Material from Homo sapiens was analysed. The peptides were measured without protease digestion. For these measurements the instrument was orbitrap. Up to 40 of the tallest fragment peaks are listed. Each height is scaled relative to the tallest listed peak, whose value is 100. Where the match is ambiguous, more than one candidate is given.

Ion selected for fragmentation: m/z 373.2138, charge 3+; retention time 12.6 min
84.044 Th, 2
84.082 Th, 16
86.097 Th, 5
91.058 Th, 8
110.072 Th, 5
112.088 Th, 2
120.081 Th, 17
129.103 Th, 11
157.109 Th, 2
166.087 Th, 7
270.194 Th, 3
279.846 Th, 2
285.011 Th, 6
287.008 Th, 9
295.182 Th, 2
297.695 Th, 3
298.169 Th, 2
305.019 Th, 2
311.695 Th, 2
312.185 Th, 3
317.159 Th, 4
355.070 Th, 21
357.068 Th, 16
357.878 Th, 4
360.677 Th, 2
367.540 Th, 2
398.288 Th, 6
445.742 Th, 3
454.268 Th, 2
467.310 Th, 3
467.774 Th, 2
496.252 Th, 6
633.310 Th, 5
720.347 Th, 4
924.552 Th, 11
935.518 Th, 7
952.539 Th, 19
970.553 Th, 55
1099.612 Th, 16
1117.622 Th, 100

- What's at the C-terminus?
  Residue: phenylalanine (F).

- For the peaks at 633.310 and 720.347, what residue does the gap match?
  A residue mass of 87.032, that of serine (S), matches the observed gap of 87.037.

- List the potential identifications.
  RLKSHRSSF
Confidence: high, 99%
Lower-ranked matches: none

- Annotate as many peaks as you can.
  166.087 [y1 +F], 496.252 [y4 +RSS], 633.310 [y5 +H], 317.159 [y5(2+)], 720.347 [y6 +S], 360.677 [y6(2+)], 270.194 [b2 +RL], 398.288 [b3 +K], 311.695 [b5(2+) +SH], 952.539 [b8 +RSS], 467.310 [b4-18], 935.518 [b8-17], 467.774 [b8-18(2+)], 924.552 [a8], 367.540 [precursor-17(3+)], 1117.622 [precursor], 84.082 [Imm-K-17], 86.097 [Imm-L/I], 110.072 [Imm-H], 112.088 [Imm-R-17], 120.081 [Imm-F]

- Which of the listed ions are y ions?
  y1, y4, y5 and y6.

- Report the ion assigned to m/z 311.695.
  m/z 311.695 corresponds to b5(2+), i.e. the first 5 residues (RLKSH), charge 2+.

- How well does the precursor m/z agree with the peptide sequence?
  The m/z calculates to 373.2124, so the error is +3.9 ppm.